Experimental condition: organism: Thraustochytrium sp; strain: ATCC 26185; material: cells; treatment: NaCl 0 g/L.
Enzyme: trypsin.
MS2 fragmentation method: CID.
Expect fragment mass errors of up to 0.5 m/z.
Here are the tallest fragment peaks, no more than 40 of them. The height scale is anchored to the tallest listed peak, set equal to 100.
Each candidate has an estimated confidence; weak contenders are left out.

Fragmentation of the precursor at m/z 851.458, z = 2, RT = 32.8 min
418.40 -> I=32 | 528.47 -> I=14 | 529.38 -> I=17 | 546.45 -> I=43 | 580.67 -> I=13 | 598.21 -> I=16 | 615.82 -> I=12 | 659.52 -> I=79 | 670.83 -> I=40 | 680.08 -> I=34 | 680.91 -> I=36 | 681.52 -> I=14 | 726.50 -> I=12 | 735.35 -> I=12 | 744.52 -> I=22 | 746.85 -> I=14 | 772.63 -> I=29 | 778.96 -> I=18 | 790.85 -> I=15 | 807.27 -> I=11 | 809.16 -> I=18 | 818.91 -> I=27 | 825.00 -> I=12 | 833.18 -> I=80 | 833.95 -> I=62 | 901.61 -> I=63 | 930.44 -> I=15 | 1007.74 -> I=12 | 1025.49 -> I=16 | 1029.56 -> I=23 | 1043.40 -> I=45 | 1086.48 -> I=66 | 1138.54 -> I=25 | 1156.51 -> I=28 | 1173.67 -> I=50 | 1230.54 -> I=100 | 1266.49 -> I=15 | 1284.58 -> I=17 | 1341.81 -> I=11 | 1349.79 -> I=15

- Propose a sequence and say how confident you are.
  LTEQGSGQEILQTGIK
How sure: firm

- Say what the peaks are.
  418.40 → y4
528.47 → y5-H2O
529.38 → b5 or y5-NH3
546.45 → y5
598.21 → b6-H2O
615.82 → y12++
659.52 → y6
680.08 → y13++
744.52 → y14++
772.63 → y7
901.61 → y8
930.44 → b9
1025.49 → b10-H2O
1029.56 → y9
1043.40 → b10
1086.48 → y10
1138.54 → b11-H2O
1156.51 → b11
1173.67 → y11
1230.54 → y12
1284.58 → b12
1341.81 → y13-NH3

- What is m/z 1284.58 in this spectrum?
  At m/z 1284.58 the ion is b12, which denotes the first 12 residues (LTEQGSGQEILQ), charge 1+.

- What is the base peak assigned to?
  The peak at m/z 1230.54 is y12: the last 12 residues (GSGQEILQTGIK), charge 1+.